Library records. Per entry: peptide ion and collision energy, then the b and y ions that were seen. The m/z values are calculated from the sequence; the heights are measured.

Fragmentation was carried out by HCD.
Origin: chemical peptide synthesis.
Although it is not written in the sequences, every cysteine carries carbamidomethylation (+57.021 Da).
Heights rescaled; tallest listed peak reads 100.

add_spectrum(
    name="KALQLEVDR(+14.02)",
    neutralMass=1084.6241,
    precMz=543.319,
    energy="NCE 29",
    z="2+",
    peaks=[(189.135,49,"y1"),(200.139,17,"b2"),(304.162,6,"y2"),(313.223,17,"b3"),(403.230,17,"y3"),(441.282,5,"b4"),(443.753,5,"y7^2+"),(532.273,44,"y4"),(554.366,10,"b5"),(645.357,85,"y5"),(683.409,5,"b6"),(773.415,58,"y6"),(886.499,100,"y7"),(897.504,34,"b8"),(957.536,98,"y8")]
)

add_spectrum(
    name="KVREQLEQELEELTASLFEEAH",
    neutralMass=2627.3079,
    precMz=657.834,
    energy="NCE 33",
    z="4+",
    peaks=[(156.077,58,"y1"),(227.114,32,"y2"),(316.637,11,"y5^2+"),(356.156,19,"y3"),(373.179,6,"y6^2+"),(377.732,2,"b6^2+"),(384.272,2,"b3"),(416.695,2,"y7^2+"),(442.253,6,"b7^2+"),(461.581,2,"b11^3+"),(485.199,31,"y4"),(504.595,2,"b12^3+"),(506.283,9,"b8^2+"),(542.290,1,"b13^3+"),(570.804,41,"b9^2+"),(575.972,18,"b14^3+"),(627.346,38,"b10^2+"),(628.662,2,"b16^3+"),(632.267,89,"y5"),(641.373,3,"b5"),(691.867,57,"b11^2+"),(745.352,19,"y6"),(754.457,4,"b6"),(756.389,100,"b12^2+"),(812.931,32,"b13^2+"),(832.384,32,"y7"),(863.455,9,"b14^2+"),(883.500,6,"b7"),(898.973,5,"b15^2+"),(903.421,15,"y8"),(942.489,5,"b16^2+"),(1004.468,8,"y9"),(1011.558,2,"b8"),(1140.601,2,"b9"),(1253.685,2,"b10")]
)

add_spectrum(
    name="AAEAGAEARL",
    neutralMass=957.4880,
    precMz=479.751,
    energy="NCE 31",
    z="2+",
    peaks=[(132.102,2,"y1"),(143.081,53,"b2"),(272.124,38,"b3"),(288.203,6,"y2"),(343.161,4,"b4"),(359.240,28,"y3"),(488.283,30,"y4"),(559.320,22,"y5"),(616.341,90,"y6"),(687.378,100,"y7"),(816.421,40,"y8")]
)

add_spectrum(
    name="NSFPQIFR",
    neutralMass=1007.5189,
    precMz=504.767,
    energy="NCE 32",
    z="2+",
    peaks=[(175.119,10,"y1"),(202.082,18,"b2"),(322.187,9,"y2"),(330.695,24,"y5^2+"),(349.151,10,"b3"),(404.229,2,"y6^2+"),(435.271,9,"y3"),(563.330,10,"y4"),(660.383,100,"y5"),(807.451,19,"y6"),(894.483,3,"y7")]
)

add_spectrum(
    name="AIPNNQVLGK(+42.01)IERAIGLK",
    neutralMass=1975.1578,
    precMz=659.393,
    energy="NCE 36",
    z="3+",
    peaks=[(147.113,53,"y1"),(185.128,24,"b2"),(260.197,19,"y2"),(317.218,40,"y3"),(535.340,8,"y9^2+"),(563.851,50,"y10^2+"),(620.393,74,"y11^2+"),(657.441,9,"y6"),(669.927,46,"y12^2+"),(733.956,26,"y13^2+"),(773.939,8,"b14^2+"),(786.483,23,"y7"),(790.978,64,"y14^2+"),(847.999,66,"y15^2+"),(896.526,75,"y16^2+"),(899.567,32,"y8"),(1069.673,8,"y9"),(1126.694,100,"y10"),(1239.778,78,"y11"),(1338.847,31,"y12")]
)

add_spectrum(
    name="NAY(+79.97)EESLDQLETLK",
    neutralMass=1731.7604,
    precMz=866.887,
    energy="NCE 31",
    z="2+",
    peaks=[(147.113,29,"y1"),(186.087,64,"b2"),(260.197,8,"y2"),(361.245,49,"y3"),(429.117,47,"b3"),(490.287,54,"y4"),(558.160,30,"b4"),(603.371,33,"y5"),(687.202,7,"b5"),(731.430,38,"y6"),(846.457,92,"y7"),(959.541,41,"y8"),(1046.573,100,"y9"),(1175.615,66,"y10"),(1304.658,59,"y11"),(1547.688,39,"y12")]
)

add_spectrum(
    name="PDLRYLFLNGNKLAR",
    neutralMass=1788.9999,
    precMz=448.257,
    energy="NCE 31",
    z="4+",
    peaks=[(175.119,23,"y1"),(180.124,2,"y3^2+"),(213.087,13,"b2"),(241.640,8,"b4^2+"),(244.171,8,"y4^2+"),(246.156,38,"y2"),(301.193,5,"y5^2+"),(323.171,8,"b5^2+"),(326.171,1,"b3"),(329.703,12,"y6^2+"),(359.240,76,"y3"),(379.713,14,"b6^2+"),(386.725,21,"y7^2+"),(443.267,17,"y8^2+"),(453.248,17,"b7^2+"),(482.272,6,"b4"),(487.335,25,"y4"),(488.953,3,"y12^3+"),(509.790,5,"b8^2+"),(515.624,4,"b13^3+"),(516.801,17,"y9^2+"),(526.647,49,"y13^3+"),(564.990,100,"y14^3+"),(566.811,4,"b9^2+"),(573.343,3,"y10^2+"),(595.322,6,"b10^2+"),(601.378,9,"y5"),(645.336,6,"b5"),(654.875,2,"y11^2+"),(658.399,22,"y6"),(716.391,1,"b12^2+"),(758.420,14,"b6"),(772.442,25,"y7"),(808.451,26,"b14^2+"),(885.526,4,"y8"),(905.488,14,"b7"),(1018.572,5,"b8"),(1189.636,2,"b10")]
)

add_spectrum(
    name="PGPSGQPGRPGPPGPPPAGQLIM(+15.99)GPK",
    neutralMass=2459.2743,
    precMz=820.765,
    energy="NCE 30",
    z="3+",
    peaks=[(147.113,7,"y1"),(155.081,25,"b2"),(244.166,10,"y2"),(252.134,4,"b3"),(301.187,16,"y3"),(339.166,8,"b4"),(396.188,4,"b5"),(448.222,12,"y4"),(494.752,3,"b11^2+"),(524.246,30,"b6"),(543.278,9,"b12^2+"),(562.810,7,"y11^2+"),(591.804,9,"b13^2+"),(611.337,11,"y12^2+"),(620.315,16,"b14^2+"),(668.841,11,"b15^2+"),(717.368,3,"b16^2+"),(736.900,3,"y15^2+"),(813.937,4,"y17^2+"),(834.422,10,"b9"),(893.953,11,"b20^2+"),(950.495,7,"b21^2+"),(969.025,100,"y20^2+"),(1027.560,13,"y10"),(1033.054,8,"y21^2+"),(1061.565,23,"y22^2+"),(1105.081,13,"y23^2+"),(1124.613,20,"y11"),(1153.607,11,"y24^2+"),(1182.118,10,"y25^2+"),(1239.623,6,"b14"),(1375.740,4,"y14")]
)

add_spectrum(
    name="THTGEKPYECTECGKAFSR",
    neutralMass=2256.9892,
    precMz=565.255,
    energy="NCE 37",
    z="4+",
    peaks=[(175.119,14,"y1"),(239.114,100,"b2"),(262.151,12,"y2"),(304.679,3,"y5^2+"),(333.190,4,"y6^2+"),(340.162,11,"b3"),(376.190,1,"b7^2+"),(397.183,3,"b4"),(409.219,32,"y3"),(413.205,19,"y7^2+"),(477.727,4,"y8^2+"),(480.257,82,"y4"),(526.226,8,"b5"),(528.251,10,"y9^2+"),(535.566,8,"y13^3+"),(578.264,6,"y14^3+"),(602.259,2,"b10^2+"),(608.266,23,"y10^2+"),(608.352,9,"y5"),(640.286,3,"y16^3+"),(652.782,1,"b11^2+"),(654.321,5,"b6"),(665.373,40,"y6"),(672.787,19,"y11^2+"),(673.968,8,"y17^3+"),(717.304,1,"b12^2+"),(754.319,23,"y12^2+"),(802.845,46,"y13^2+"),(825.404,41,"y7"),(866.893,3,"y14^2+"),(954.446,21,"y8"),(1043.479,2,"b9"),(1055.494,16,"y9"),(1215.525,15,"y10"),(1344.567,10,"y11"),(1507.630,4,"y12"),(1604.683,1,"y13")]
)

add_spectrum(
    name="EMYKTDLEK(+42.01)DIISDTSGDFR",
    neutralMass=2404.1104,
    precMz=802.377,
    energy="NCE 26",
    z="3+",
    peaks=[(175.119,2,"y1"),(261.090,5,"b2"),(322.187,21,"y2"),(494.236,10,"y4"),(499.233,5,"y9^2+"),(581.268,11,"y5"),(590.781,4,"b9^2+"),(648.295,27,"b10^2+"),(682.315,22,"y6"),(698.341,1,"y12^2+"),(704.837,8,"b11^2+"),(761.379,2,"b12^2+"),(768.323,2,"b6"),(797.342,27,"y7"),(804.895,3,"b13^2+"),(881.407,5,"b7"),(884.374,100,"y8"),(912.932,1,"b15^2+"),(991.489,3,"y17^2+"),(997.458,62,"y9"),(1010.450,12,"b8"),(1073.021,2,"y18^2+"),(1110.543,7,"y10"),(1180.555,5,"b9"),(1225.570,7,"y11"),(1295.582,30,"b10"),(1408.667,11,"b11")]
)

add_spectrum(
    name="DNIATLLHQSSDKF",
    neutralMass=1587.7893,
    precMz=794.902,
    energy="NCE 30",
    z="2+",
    peaks=[(166.086,34,"y1"),(230.077,100,"b2"),(294.181,17,"y2"),(343.161,47,"b3"),(409.208,4,"y3"),(414.198,15,"b4"),(496.240,5,"y4"),(515.246,10,"b5"),(537.783,3,"y9^2+"),(583.272,12,"y5"),(588.306,8,"y10^2+"),(623.825,13,"y11^2+"),(628.330,5,"b6"),(680.367,12,"y12^2+"),(711.331,14,"y6"),(712.362,8,"b13^2+"),(737.388,4,"y13^2+"),(741.414,4,"b7"),(848.390,34,"y7"),(878.473,8,"b8"),(961.474,23,"y8"),(1006.532,7,"b9"),(1074.558,22,"y9"),(1175.605,30,"y10"),(1246.643,38,"y11"),(1295.623,13,"b12")]
)

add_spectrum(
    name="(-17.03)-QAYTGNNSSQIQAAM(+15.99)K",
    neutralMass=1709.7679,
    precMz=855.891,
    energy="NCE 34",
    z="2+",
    peaks=[(147.113,28,"y1"),(183.076,5,"b2"),(294.148,80,"y2"),(346.140,30,"b3"),(365.185,80,"y3"),(436.222,100,"y4"),(447.187,60,"b4"),(504.209,13,"b5"),(564.281,69,"y5"),(618.252,9,"b6"),(677.365,42,"y6"),(732.295,16,"b7"),(805.424,14,"y7"),(819.327,16,"b8"),(892.456,34,"y8"),(906.359,3,"b9"),(979.488,32,"y9"),(1093.531,15,"y10"),(1147.501,4,"b11"),(1207.574,8,"y11"),(1264.595,10,"y12")]
)

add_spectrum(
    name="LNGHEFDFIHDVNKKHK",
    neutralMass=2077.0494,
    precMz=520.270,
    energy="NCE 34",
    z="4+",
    peaks=[(147.113,96,"y1"),(228.134,24,"b2"),(284.172,62,"y2"),(335.858,11,"y8^3+"),(377.240,11,"y6^2+"),(412.267,13,"y3"),(422.215,7,"b4"),(422.575,6,"y10^3+"),(434.754,11,"y7^2+"),(503.283,100,"y8^2+"),(540.362,8,"y4"),(556.271,5,"b14^3+"),(559.825,19,"y9^2+"),(598.641,31,"y14^3+"),(598.969,35,"b15^3+"),(617.648,26,"y15^3+"),(633.359,18,"y10^2+"),(644.655,20,"b16^3+"),(654.405,11,"y5"),(655.662,46,"y16^3+"),(663.299,6,"b11^2+"),(690.873,9,"y11^2+"),(753.473,15,"y6"),(764.407,22,"y12^2+"),(813.353,16,"b7"),(828.928,28,"y13^2+"),(868.500,30,"y7"),(960.421,16,"b8"),(1005.559,12,"y8"),(1073.505,5,"b9")]
)

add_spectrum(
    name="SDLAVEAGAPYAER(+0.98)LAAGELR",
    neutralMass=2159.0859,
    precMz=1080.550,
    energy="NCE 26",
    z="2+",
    peaks=[(175.119,1,"y1"),(288.203,4,"y2"),(316.150,10,"b3"),(387.187,24,"b4"),(474.267,10,"y4"),(486.256,16,"b5"),(545.304,10,"y5"),(615.298,12,"b6"),(616.341,9,"y6"),(673.857,5,"y12^2+"),(686.336,15,"b7"),(729.425,7,"y7"),(743.357,14,"b8"),(814.394,34,"b9"),(837.926,3,"y16^2+"),(886.510,4,"y8"),(887.460,4,"y17^2+"),(1015.553,5,"y9"),(1086.590,6,"y10"),(1249.654,1,"y11"),(1346.706,100,"y12"),(1417.743,11,"y13"),(1474.765,28,"y14"),(1544.759,1,"b15"),(1545.802,15,"y15"),(1674.845,12,"y16")]
)